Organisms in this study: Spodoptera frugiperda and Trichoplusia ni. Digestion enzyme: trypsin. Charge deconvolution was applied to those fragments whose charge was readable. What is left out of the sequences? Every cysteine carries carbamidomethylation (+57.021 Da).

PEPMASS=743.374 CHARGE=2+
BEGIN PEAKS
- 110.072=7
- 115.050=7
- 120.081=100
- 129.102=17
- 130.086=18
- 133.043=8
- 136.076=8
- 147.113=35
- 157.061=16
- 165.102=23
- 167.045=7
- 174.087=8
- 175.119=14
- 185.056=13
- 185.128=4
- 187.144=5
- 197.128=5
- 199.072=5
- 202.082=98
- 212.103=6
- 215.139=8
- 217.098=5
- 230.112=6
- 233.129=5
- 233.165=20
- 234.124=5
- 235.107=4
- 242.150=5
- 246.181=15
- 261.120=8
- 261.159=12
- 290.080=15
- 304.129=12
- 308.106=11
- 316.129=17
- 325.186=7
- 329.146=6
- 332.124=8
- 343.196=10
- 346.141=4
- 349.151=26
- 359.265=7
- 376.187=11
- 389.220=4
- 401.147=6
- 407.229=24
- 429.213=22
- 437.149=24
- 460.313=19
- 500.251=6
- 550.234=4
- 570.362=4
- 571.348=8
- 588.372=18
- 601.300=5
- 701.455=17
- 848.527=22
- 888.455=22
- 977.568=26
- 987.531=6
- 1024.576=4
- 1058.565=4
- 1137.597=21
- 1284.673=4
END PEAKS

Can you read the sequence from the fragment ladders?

Neutral precursor mass: 1484.733 Da, from m/z 743.374 at charge 2+.

Starting from water plus a proton (19.018), the y series reads from the C-terminus:
y1 147.113: +128.095 = K
y2 246.181: +99.068 = V
y3 359.265: +113.084 = L/I
y4 460.313: +101.048 = T
y5 588.372: +128.059 = Q
y6 701.455: +113.083 = L/I
y7 848.527: +147.072 = F
y8 977.568: +129.041 = E
y9 1137.597: +160.029 = C(+57.02)
y10 1284.673: +147.076 = F
The last y ion falls 201.07 short of MH+, which corresponds to a gap consistent with N + S

b series, read from the N-terminus, beginning at a proton (1.007):
b2 202.082: +201.075 = a gap consistent with N + S
b3 349.151: +147.069 = F

The steps fix [gap 201.075]FCEFLQTLVK, where a mass stands for residues that they leave open. L is written for L/I.

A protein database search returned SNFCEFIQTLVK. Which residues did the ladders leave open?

- SN: calculated 201.075, observed 201.075
Total: 1484.733 Da calculated, 1484.733 Da from the precursor.

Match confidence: very high, 99%
Explained peaks:
120.081 → imm F
129.102 → y1-H2O
130.086 → y1-NH3
133.043 → imm C(cam)
147.113 → y1
174.087 → a2
185.056 → b2-NH3
187.144 → internal-TL-CO
197.128 → internal-TL-H2O
202.082 → b2
212.103 → internal-QT-H2O
215.139 → internal-TL
230.112 → internal-QT
233.165 → internal-FI-CO
242.150 → internal-IQ
246.181 → y2
261.159 → internal-FI
290.080 → internal-CE
308.106 → internal-FC
325.186 → internal-IQT-H2O
332.124 → b3-NH3
343.196 → internal-IQT
349.151 → b3
359.265 → y3
389.220 → internal-FIQ
437.149 → internal-FCE
460.313 → y4
550.234 → internal-CEFI
570.362 → y5-H2O
571.348 → y5-NH3
588.372 → y5
701.455 → y6
848.527 → y7
977.568 → y8
1137.597 → y9
1284.673 → y10